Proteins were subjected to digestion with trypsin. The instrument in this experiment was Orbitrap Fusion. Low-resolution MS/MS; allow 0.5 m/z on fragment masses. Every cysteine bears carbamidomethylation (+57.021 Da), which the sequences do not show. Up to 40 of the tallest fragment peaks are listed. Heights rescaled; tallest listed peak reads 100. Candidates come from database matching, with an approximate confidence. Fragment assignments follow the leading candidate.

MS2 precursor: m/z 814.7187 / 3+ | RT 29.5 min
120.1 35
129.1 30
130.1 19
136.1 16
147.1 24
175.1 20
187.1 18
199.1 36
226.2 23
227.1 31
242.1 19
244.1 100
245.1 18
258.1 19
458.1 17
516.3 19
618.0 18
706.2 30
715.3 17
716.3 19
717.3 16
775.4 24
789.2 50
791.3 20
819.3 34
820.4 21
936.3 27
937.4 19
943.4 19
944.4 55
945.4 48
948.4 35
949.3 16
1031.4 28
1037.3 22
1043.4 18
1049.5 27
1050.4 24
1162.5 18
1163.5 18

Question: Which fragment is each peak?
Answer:
147.1,y1
244.1,y2
789.2,y7
936.3,y8
1037.3,y9
706.2,b5
819.3,b6
948.4,b7
1049.5,b8
1162.5,b9
226.2,y2-H2O
715.3,y6-NH3
1031.4,b8-H2O
120.1,imm(F)
820.4,b6 iso1
937.4,y8 iso1
949.3,b7 iso1

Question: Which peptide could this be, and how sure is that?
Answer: FRECLIETLQDTFGDNCVPK
Posterior probability: 0.99